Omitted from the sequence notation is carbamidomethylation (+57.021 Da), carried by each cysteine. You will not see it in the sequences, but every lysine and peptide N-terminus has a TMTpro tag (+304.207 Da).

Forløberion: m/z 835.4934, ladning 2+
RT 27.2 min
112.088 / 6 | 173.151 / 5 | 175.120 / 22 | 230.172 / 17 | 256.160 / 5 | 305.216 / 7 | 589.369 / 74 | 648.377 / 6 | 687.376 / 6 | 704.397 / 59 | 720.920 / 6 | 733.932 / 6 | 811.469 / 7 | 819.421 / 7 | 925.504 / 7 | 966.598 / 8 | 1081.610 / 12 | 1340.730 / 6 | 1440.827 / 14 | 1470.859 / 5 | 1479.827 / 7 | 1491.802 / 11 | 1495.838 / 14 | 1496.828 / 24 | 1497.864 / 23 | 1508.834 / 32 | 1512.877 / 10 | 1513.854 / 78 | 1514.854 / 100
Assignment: NKDDLTLSR 99%
Mods: only the fixed ones
Molecular formula: C59[13C]14H126N16[15N]4O23
Calculated mass: 1668.9656 Da
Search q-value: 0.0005
Organism: Mus musculus
Observed mass: 1668.972 Da
Fragment assignments:
112.088 / 6 imm(R-NH3) | 173.151 / 5 ? | 175.120 / 22 y1 | 230.172 / 17 ? | 256.160 / 5 ? | 305.216 / 7 whole tag | 589.369 / 74 y5 | 648.377 / 6 b6 2+ | 687.376 / 6 y6-NH3 | 704.397 / 59 y6 | 720.920 / 6 ? | 733.932 / 6 ? | 811.469 / 7 ? | 819.421 / 7 y7 | 925.504 / 7 ? | 966.598 / 8 b3 | 1081.610 / 12 b4 | 1340.730 / 6 ? | 1440.827 / 14 ? | 1470.859 / 5 ? | 1479.827 / 7 ? | 1491.802 / 11 ? | 1495.838 / 14 b8 | 1496.828 / 24 ? | 1497.864 / 23 ? | 1508.834 / 32 ? | 1512.877 / 10 ? | 1513.854 / 78 ? | 1514.854 / 100 ?

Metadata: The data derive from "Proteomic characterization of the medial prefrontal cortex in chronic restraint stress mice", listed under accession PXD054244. Source organism: Mus musculus. Experimental condition: material: medial prefrontal cortex. Proteolysis: trypsin. The data come from Orbitrap Fusion Lumos.